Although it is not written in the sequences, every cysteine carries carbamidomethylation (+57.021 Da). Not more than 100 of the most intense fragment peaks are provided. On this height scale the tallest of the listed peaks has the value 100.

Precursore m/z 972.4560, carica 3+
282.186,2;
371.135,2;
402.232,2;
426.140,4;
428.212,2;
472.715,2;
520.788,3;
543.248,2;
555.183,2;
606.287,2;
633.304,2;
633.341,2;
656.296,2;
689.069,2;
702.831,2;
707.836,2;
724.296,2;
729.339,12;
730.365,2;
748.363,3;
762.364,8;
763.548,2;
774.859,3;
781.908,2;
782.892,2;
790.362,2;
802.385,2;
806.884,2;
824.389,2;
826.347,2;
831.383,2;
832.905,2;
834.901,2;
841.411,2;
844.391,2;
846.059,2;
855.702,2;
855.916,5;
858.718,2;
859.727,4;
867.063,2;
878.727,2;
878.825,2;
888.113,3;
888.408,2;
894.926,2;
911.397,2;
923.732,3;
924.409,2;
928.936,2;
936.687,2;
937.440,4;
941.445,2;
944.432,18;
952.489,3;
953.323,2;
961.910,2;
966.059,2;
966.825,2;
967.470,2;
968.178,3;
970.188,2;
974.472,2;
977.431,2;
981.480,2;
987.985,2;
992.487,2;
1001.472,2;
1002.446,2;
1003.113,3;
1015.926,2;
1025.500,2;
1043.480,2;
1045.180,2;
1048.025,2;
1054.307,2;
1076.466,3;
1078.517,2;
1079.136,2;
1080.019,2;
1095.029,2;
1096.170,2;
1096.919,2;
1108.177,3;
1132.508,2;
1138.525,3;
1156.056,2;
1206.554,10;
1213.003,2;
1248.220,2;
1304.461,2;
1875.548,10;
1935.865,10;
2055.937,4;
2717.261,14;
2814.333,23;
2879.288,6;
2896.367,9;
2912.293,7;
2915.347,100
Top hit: TPPYFKPGM[Oxidation]PYDISVYVTNPDDSPAK
Reliability: 0.90
Formula: C134H195N29O42S; Calculated monoisotopic mass: 2914.3735 Da; Intensity explained: 48%; Backbone bonds with an ion: 9 of 25
Fragment assignments:
* 402.232 = y4+
* 729.339 = y7+
* 944.432 = y9+
* 472.715 = y9++
* 1043.480 = y10+
* 1206.554 = y11+
* 2717.261 = y24+
* 2814.333 = y25+
* 606.287 = b5+
* 762.364 = b13++
* 826.347 = y8-NH3+
* 1025.500 = y10-H2O+
* 802.385 = y15-NH3++
* 2055.937 = b18-NH3+
* 2915.347 = parent+

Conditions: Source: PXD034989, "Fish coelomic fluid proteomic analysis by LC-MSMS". Enzymatic digestion was performed using trypsin. MS used: timsTOF Pro.